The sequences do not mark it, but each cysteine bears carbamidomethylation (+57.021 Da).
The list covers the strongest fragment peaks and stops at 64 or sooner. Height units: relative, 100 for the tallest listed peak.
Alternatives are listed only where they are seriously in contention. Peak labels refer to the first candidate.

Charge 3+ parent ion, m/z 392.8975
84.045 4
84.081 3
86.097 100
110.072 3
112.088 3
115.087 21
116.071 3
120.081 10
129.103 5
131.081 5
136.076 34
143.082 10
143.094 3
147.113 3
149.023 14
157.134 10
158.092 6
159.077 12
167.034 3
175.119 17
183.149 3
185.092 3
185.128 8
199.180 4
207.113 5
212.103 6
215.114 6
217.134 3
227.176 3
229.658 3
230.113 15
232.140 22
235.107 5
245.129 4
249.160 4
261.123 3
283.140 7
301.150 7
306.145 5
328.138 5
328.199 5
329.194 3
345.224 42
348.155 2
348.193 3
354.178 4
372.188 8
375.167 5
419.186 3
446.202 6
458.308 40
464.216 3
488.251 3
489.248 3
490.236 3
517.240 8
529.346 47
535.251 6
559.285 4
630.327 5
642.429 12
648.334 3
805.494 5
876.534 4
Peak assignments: 175.12 = y_1, 232.14 = y_2, 345.22 = y_3, 458.31 = y_4, 229.66 = y_4^2+, 529.35 = y_5, 642.43 = y_6, 805.49 = y_7, 876.53 = y_8, 143.08 = b_2, 230.11 = b_3, 301.15 = b_4, 372.19 = b_5, 535.25 = b_6, 648.33 = b_7, 158.09 = y_1-17, 215.11 = y_2-17, 328.20 = y_3-17, 212.10 = b_3-18, 283.14 = b_4-18, 354.18 = b_5-18, 517.24 = b_6-18, 630.33 = b_7-18, 115.09 = a_2, 131.08 = int AS-28, 157.13 = int LA-28, 159.08 = int AS, 185.13 = int LA, 199.18 = int LL-28, 207.11 = int AY-28, 227.18 = int LL, 235.11 = int AY, 306.15 = int AAY, 348.19 = int AYL, 86.10 = imm(L/I), 112.09 = imm(R-17), 136.08 = imm(Y)
Peptide call: AASAAYLALLGR (99%)
PTMs: none | Calculated monoisotopic mass: 1175.6663 Da | Mass error: +3.7 ppm | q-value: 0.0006 | Precursor neutral mass: 1175.671 Da | Order taken from the database: none

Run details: Sample conditions: organism: Synechococcus; treatment: cyanophage infection. The proteins had been digested by trypsin. Acquisition: HCD on Q Exactive.